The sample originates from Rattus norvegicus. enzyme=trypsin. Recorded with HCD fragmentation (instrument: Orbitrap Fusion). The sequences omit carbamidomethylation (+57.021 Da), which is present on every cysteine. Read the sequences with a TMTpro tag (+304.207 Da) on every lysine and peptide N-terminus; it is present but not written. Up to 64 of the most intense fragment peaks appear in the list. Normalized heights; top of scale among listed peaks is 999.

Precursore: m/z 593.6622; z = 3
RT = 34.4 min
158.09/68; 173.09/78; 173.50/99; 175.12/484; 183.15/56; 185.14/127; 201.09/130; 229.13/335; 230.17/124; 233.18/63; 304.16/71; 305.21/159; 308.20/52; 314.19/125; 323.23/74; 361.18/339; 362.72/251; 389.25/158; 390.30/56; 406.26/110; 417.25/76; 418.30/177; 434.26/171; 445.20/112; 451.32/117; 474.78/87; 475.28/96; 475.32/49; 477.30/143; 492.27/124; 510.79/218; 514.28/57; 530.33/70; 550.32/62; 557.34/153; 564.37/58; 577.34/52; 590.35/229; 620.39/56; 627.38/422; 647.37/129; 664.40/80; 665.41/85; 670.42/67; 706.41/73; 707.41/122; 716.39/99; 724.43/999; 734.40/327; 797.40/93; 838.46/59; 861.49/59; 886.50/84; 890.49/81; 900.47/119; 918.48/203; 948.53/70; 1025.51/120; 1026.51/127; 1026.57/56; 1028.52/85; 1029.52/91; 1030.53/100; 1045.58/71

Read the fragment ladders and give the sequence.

The uncharged mass of the precursor at m/z 593.6622 (3+) is 1777.965 Da.

y fragments, read from the C-terminus, starting with one water and one proton (19.018):
y1 175.12: +156.10 = R
y2 304.16: +129.04 = E
y3 417.25: +113.09 = L/I
y4 530.33: +113.08 = L/I
y5 627.38: +97.05 = P
y6 724.43: +97.05 = P
y7 861.49: +137.06 = H
y8 948.53: +87.04 = S
y9 1045.58: +97.05 = P
Difference between MH+ and the last y ion: 733.39 = residues left unassigned

Reading the b ions from the N-terminus, with a proton (1.007) as the start:
b1 418.30: +417.29 = L/I with the terminal +304.21
b2 475.32: +57.02 = G
b3 590.35: +115.03 = D
b4 647.37: +57.02 = G
b5 734.40: +87.03 = S
b7 918.48: +184.08 = a gap consistent with P + S

The spectrum is assigned to IGDGSPSHPPILER, calculated mass 1777.965 Da. The masses do not tell L from I, so that choice is not read from the ladders.

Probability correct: 99%
Peak identities: 175.12 = y1; 304.16 = y2; 417.25 = y3; 530.33 = y4; 627.38 = y5; 314.19 = y5^2; 724.43 = y6; 362.72 = y6^2; 861.49 = y7; 948.53 = y8; 1045.58 = y9; 418.30 = b1; 475.32 = b2; 590.35 = b3; 647.37 = b4; 734.40 = b5; 918.48 = b7; 158.09 = y1-NH3; 707.41 = y6-NH3; 716.39 = b5-H2O; 900.47 = b7-H2O; 390.30 = a1; 706.41 = a5; 890.49 = a7; 308.20 = internal-PPI; 550.32 = internal-PPILE; 305.21 = tag ion